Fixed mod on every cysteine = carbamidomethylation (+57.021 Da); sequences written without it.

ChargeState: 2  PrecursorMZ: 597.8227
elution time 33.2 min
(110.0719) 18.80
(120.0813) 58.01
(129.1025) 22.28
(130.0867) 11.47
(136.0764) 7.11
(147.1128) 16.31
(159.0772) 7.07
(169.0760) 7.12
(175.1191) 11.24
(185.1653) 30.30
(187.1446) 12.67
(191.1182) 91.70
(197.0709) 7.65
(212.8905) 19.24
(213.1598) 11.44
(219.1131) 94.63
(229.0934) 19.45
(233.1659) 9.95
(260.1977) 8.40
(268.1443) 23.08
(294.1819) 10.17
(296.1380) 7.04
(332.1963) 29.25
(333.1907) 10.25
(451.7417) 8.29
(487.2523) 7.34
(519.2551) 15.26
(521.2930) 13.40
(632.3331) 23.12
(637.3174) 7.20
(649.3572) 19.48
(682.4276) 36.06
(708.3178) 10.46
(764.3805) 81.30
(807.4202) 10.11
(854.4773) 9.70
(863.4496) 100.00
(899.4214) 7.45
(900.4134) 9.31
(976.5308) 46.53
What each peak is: 147.1128 y1+, 260.1977 y2+, 521.2930 y5+, 649.3572 y6+, 764.3805 y7+, 863.4496 y8+, 976.5308 y9+, 219.1131 b2+, 332.1963 b3+, 129.1025 y1-H2O+, 130.0867 y1-NH3+, 632.3331 y6-NH3+, 191.1182 a2+, 185.1653 int. IV-CO, 213.1598 int. IV, 120.0813 Imm-F
Suggested sequence: AFIVDQSSSIK
Probability correct: 0.99
Modified residues: none
Formula: C53H87N13O18
Precursor mass error: +1.4 ppm
Explained intensity: 69%
Bonds covered: 7 of 10
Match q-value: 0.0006
Neutral mass: 1193.631 Da
Order taken from the database: A1-F2

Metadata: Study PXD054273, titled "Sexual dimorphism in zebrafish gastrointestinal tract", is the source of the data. Source organism: Danio rerio. The sample: material: gastrointestinal tract. The protease used was trypsin. Recorded with HCD fragmentation (instrument: Q Exactive HF).